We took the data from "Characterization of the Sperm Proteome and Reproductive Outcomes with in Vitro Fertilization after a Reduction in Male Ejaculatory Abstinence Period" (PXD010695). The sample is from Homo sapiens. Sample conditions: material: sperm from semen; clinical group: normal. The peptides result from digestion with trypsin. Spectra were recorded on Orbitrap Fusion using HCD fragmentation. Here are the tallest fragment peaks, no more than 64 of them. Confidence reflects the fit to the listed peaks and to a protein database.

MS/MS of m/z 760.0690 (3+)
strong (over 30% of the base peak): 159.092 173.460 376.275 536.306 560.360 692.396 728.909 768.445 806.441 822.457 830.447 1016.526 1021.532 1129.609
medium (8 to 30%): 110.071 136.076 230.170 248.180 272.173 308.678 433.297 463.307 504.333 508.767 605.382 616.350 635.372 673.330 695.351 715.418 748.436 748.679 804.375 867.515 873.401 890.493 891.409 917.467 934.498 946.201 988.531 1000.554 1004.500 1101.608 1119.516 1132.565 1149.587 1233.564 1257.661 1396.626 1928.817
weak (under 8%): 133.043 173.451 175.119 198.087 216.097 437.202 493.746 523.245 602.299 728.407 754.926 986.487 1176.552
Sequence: [Acetyl]-SEK[TMT6plex]VDWLQSQNGVC[Carbamidomethyl]K[TMT6plex], almost certain
Mods: acetylation on the N-terminus, a TMT 6/10/11-plex tag on K3, carbamidomethylation on C14 and a TMT 6/10/11-plex tag on K15 | Precursor mass error: +1.0 ppm | Bond coverage: 12 of 14 | Precursor neutral mass: 2277.185 Da
Ions assigned:
imm C(cam) 133.043
imm W 159.092
internal QS-H2O 198.087
internal QS 216.097
tag ion 230.170
b3++ 308.678
y1 376.275
b6++ 508.767
y2 536.306
b3 616.350
y3 635.372
y4 692.396
b4 715.418
y5 806.441
b5 830.447
y6-NH3 917.467
y6 934.498
a6 988.531
y7-NH3 1004.500
b6 1016.526
y7 1021.532
a7 1101.608
b7 1129.609
y8-NH3 1132.565
y8 1149.587
b8 1257.661